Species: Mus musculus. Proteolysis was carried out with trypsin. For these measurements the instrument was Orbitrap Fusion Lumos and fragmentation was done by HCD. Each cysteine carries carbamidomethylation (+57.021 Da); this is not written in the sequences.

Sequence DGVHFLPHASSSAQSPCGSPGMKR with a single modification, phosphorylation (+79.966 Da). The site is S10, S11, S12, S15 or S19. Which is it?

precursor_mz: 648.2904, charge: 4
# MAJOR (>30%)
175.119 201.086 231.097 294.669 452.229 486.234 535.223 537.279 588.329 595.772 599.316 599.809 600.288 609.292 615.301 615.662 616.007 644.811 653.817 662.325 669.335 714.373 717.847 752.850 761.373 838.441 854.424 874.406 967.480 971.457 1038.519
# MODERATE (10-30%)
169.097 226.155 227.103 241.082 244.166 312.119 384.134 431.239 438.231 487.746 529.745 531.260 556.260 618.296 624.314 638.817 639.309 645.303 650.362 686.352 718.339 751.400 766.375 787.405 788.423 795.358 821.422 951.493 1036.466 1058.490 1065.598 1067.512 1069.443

S19 is the modified position, so the peptide reads DGVHFLPHASSSAQSPCGS(+79.97)PGMKR. Fits S19, not S15: y(9)^2+ at 535.223, b(15)^2+ at 761.373 and y(9) at 1069.443. Modification at S19 explains y(9)^2+ at 535.223, b(13)^2+ at 653.817 and b(14)^2+ at 717.847; modification at S12 does not. There is a fit between y(9)^2+ at 535.223, b(13)^2+ at 653.817 and b(14)^2+ at 717.847 and S19, and none between y(9)^2+ at 535.223, b(13)^2+ at 653.817 and b(14)^2+ at 717.847 and S11.

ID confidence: almost certain, 99%
Fragment annotation: {"y(1)": 175.119, "y(5)^2+": 294.669, "b(8)^2+": 452.229, "y(9)-H3PO4^2+": 486.234, "b(9)^2+": 487.746, "y(10)-H3PO4^2+": 529.745, "b(10)^2+": 531.260, "y(9)^2+": 535.223, "b(5)": 556.260, "y(5)": 588.329, "b(12)-H2O^2+": 609.292, "b(12)^2+": 618.296, "b(13)-H2O^2+": 644.811, "b(13)^2+": 653.817, "b(6)": 669.335, "y(7)-H3PO4": 714.373, "b(14)^2+": 717.847, "b(15)-NH3^2+": 752.850, "b(15)^2+": 761.373, "b(7)": 766.375, "y(16)-H3PO4^2+": 795.358, "y(8)-H3PO4": 874.406, "y(9)-H3PO4": 971.457, "y(10)-H3PO4": 1058.490, "y(9)": 1069.443}